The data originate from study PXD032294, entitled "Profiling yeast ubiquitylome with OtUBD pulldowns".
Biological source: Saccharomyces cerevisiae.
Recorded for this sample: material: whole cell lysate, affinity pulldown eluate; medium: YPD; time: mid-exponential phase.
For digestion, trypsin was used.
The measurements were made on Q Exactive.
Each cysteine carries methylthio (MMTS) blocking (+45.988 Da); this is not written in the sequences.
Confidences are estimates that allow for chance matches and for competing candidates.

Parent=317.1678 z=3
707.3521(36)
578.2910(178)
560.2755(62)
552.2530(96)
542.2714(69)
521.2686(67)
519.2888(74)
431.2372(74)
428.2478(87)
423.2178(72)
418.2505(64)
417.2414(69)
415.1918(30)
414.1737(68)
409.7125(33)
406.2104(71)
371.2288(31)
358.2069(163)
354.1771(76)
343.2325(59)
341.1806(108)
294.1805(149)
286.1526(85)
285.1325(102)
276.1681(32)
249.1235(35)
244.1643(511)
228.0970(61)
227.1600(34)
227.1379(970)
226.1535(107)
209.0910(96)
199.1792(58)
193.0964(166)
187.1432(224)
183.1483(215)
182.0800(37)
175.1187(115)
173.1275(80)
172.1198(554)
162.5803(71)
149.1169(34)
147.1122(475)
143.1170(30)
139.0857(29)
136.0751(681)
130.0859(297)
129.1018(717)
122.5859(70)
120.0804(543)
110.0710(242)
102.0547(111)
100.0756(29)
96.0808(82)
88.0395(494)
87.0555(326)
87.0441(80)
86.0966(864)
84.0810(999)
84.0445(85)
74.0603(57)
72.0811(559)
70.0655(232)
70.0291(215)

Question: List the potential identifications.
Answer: NKFEHFK
Est. probability: 99%
Runners-up: none close

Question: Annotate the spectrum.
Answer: 74.0603 y1++, 84.0445 imm E-H2O, 84.0810 imm K-NH3, 87.0555 a1, 102.0547 imm E, 110.0710 imm H, 120.0804 imm F, 129.1018 y1-H2O, 130.0859 y1-NH3, 147.1122 y1, 276.1681 y2-H2O, 294.1805 y2, 354.1771 y5++, 409.7125 y6-NH3++, 431.2372 y3, 542.2714 y4-H2O, 560.2755 y4, 707.3521 y5

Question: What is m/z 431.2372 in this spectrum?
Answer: That's y3 at m/z 431.2372, in other words the last 3 residues (HFK), charge 1+.

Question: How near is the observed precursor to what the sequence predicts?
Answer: Theoretical m/z 317.1679; mass error -0.2 ppm.

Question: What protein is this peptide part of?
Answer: Uncharacterized glycosyl hydrolase YBR056W (YBR056W, P38081), residues 7 to 13.